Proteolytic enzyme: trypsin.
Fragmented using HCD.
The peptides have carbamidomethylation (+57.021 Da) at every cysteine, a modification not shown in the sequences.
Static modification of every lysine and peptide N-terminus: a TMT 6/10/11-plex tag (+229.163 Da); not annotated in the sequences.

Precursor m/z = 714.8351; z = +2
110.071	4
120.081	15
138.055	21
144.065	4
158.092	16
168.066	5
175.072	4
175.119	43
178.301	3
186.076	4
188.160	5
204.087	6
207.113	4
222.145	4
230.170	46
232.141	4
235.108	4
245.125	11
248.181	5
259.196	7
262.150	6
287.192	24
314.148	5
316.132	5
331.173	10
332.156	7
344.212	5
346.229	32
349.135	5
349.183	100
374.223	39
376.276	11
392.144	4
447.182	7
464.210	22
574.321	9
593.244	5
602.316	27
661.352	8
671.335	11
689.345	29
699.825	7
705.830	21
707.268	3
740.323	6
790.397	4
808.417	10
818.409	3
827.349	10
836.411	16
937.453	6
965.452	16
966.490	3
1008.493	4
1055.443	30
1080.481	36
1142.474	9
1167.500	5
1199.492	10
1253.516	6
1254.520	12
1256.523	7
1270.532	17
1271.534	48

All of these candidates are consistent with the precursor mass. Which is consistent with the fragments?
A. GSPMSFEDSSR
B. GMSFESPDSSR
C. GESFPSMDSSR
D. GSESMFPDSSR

A.

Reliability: very strong
Labelled peaks: 120.081 [imm(F)], 158.092 [y1-NH3], 175.072 [internal-SS], 175.119 [y1], 207.113 [internal-SF-CO], 230.170 [intact tag], 235.108 [internal-SF], 245.125 [y2-NH3], 259.196 [a1], 262.150 [y2], 287.192 [b1], 316.132 [internal-SPM], 331.173 [y3-H2O], 332.156 [y3-NH3], 346.229 [a2], 349.183 [y3], 374.223 [b2], 392.144 [internal-FED], 447.182 [y4-NH3], 464.210 [y4], 574.321 [a4], 593.244 [y5], 602.316 [b4], 661.352 [a5], 671.335 [b5-H2O], 689.345 [b5], 705.830 [prec-H2O(2+)], 707.268 [internal-PMSFED], 740.323 [y6], 808.417 [a6], 818.409 [b6-H2O], 827.349 [y7], 836.411 [b6], 965.452 [b7], 1055.443 [y9], 1080.481 [b8], 1142.474 [y10], 1167.500 [b9]